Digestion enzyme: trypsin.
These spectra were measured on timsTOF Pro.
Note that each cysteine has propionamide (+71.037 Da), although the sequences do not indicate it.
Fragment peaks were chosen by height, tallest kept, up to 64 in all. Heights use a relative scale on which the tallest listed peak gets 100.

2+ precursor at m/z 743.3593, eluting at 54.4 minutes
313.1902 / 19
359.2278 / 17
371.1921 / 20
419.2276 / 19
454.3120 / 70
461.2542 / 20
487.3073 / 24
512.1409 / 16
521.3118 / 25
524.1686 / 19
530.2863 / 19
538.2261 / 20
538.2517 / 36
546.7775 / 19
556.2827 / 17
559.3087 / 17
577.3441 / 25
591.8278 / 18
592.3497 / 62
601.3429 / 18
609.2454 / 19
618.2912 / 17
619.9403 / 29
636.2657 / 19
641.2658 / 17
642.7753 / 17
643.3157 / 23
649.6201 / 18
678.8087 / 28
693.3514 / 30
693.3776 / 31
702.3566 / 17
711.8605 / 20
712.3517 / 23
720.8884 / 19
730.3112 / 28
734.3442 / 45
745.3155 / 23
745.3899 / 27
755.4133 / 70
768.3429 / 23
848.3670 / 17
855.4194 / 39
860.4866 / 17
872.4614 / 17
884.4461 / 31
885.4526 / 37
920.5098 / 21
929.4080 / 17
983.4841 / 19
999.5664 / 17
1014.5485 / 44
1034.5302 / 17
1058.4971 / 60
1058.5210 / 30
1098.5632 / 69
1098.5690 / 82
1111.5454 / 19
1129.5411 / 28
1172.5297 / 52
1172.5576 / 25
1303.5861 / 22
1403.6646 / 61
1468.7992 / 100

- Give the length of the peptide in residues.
  It has 12 residues.

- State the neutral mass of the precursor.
  The value is 1484.704 Da, the product of (m/z − 1.00728) and 2.

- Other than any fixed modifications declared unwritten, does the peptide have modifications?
  None to report.

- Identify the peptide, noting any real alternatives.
  AIENCEYAFNLK [0.99]

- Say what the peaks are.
  y(4) at 521.3118, y(5) at 592.3497, y(10)-NH3++ at 642.7753, parent-H2O++ at 734.3442, y(6) at 755.4133, y(7) at 884.4461, y(8) at 1058.4971, y(9) at 1172.5297

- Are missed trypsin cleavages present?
  Missed sites: 0.

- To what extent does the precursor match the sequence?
  The error is +4.8 ppm, given a calculated m/z of 743.3558.